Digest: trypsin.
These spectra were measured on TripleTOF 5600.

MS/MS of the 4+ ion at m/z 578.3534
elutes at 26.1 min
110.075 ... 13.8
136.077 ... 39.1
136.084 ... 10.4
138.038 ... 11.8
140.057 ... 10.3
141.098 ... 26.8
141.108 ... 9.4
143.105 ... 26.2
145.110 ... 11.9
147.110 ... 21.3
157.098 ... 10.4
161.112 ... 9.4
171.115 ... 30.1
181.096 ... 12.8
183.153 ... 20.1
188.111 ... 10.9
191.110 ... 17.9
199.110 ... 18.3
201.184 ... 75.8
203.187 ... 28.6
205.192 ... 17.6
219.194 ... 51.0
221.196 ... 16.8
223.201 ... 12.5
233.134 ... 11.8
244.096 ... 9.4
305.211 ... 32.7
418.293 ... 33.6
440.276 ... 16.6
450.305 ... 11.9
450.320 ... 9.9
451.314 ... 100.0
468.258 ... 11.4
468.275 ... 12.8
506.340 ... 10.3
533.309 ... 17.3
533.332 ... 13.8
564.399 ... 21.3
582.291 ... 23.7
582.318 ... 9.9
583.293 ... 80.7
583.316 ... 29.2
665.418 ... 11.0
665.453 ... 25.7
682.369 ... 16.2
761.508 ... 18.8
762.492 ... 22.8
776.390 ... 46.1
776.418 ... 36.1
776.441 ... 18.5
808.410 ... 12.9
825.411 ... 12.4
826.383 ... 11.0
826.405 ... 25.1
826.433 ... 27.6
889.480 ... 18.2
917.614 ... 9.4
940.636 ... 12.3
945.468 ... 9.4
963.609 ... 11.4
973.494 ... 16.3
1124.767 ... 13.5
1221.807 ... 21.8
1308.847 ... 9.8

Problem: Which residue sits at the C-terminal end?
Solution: Lysine, K.

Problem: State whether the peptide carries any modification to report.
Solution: Yes, the peptide carries an iTRAQ 8-plex tag on the N-terminus, an iTRAQ 8-plex tag on K12 and an iTRAQ 8-plex tag on K13.

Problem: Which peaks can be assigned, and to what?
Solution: y(1) at 451.31; y(3) at 940.64; y(4)++ at 506.34; y(5) at 1124.77; y(6) at 1221.81; y(7) at 1308.85; b(1) at 418.29; b(2) at 533.33; b(4) at 776.42; b(5) at 889.48; cleaved tag at 305.21

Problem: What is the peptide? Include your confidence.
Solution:
1. [iTRAQ8plex]-LDQDILSPLAGK[iTRAQ8plex]K[iTRAQ8plex] (confidence 99%)

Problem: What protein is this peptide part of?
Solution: Uncharacterized protein (Ahy_A05g022374, A0A445D0L3), residues 235 to 247.

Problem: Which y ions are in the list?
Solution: y1, y3, y4, y5, y6 and y7.

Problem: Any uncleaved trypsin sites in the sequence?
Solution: 1 altogether: after K12.